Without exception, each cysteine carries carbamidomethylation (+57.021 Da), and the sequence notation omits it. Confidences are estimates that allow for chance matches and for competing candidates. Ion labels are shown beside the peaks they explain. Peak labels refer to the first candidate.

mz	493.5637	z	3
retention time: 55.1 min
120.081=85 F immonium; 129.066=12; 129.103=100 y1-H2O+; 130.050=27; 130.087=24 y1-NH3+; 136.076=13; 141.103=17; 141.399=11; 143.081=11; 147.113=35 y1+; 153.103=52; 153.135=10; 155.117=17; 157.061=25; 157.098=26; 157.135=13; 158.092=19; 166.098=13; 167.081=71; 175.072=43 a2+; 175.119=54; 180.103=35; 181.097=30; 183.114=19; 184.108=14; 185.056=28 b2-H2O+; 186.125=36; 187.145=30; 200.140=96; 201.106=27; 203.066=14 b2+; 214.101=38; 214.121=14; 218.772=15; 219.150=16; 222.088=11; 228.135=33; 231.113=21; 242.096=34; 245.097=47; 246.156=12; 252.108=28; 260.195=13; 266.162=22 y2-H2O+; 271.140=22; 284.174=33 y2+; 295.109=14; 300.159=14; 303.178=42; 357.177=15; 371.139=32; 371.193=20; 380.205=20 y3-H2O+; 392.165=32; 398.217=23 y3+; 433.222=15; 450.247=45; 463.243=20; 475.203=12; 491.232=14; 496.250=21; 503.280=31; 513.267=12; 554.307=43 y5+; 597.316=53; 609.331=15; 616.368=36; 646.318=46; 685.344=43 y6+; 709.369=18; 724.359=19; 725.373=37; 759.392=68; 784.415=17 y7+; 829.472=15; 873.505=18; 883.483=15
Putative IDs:
* DSTPM[Oxidation]FVMGVNHK (0.99)
Elemental formula: C63H99N17O20S2; Calculated monoisotopic mass: 1477.6694 Da; Species: Proteus mirabilis; Neutral mass: 1477.669 Da; Residues the ladder does not order: D1-S2, T3-F6, G9-V10
Probably co-isolated: QMQFFGAR (2+, m/z 492.74): 175.119 y1+, 246.156 y2+, 303.178 y3+, 450.247 y4+, 597.316 y5+, 725.373 y6+

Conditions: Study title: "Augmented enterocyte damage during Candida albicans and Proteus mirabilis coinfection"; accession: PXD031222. Organisms in this study: Candida albicans and Proteus mirabilis HI4320. Recorded for this sample: strain: HI4320; medium: KBM cell culture medium; treatment: none (unconditioned medium); time: 5 h. Digestion of the proteins employed trypsin. Spectrometer: Q Exactive HF.